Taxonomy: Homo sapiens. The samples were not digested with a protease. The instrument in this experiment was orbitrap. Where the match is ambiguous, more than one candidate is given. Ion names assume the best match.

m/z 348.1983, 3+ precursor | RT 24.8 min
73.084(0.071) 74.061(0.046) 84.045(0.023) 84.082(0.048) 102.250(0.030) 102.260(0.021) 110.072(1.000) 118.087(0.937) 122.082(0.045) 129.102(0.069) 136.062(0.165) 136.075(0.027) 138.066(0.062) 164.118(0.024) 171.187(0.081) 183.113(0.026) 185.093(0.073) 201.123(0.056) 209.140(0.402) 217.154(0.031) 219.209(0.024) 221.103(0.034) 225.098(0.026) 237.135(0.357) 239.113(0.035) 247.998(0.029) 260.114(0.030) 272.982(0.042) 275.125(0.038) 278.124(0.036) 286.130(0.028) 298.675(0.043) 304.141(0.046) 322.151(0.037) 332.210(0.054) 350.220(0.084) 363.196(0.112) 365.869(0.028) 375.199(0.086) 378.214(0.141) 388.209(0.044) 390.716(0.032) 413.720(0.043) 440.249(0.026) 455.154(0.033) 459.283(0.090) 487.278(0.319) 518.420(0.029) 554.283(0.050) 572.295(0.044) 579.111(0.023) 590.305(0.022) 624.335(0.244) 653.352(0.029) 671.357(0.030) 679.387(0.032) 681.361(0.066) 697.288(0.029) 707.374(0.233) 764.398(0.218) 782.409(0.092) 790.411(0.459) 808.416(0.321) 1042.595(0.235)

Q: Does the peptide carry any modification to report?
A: No reportable modification.

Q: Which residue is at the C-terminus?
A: That is valine (V).

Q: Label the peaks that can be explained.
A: 118.087 y1 +V, 217.154 y2 +V, 237.135 b2 +HV, 350.220 b3 +I, 487.278 b4 +H, 624.335 b5 +H, 363.196 b6 2+ +T, 413.720 b7 2+ +T, 332.210 b3-H2O, 707.374 b6-H2O, 808.416 b7-H2O, 209.140 a2, 459.283 a4, 183.113 internal TV-H2O, 201.123 internal TV, 221.103 internal HT-H2O, 239.113 internal HT, 275.125 internal HH, 388.209 internal IHH, 74.061 imm T, 110.072 imm H

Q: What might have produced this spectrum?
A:
* HVIHHTTVV (prob. 99%)

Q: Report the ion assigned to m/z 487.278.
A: That's b4 at m/z 487.278, in other words the first 4 residues (HVIH), charge 1+.

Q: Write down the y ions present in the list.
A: y1 and y2.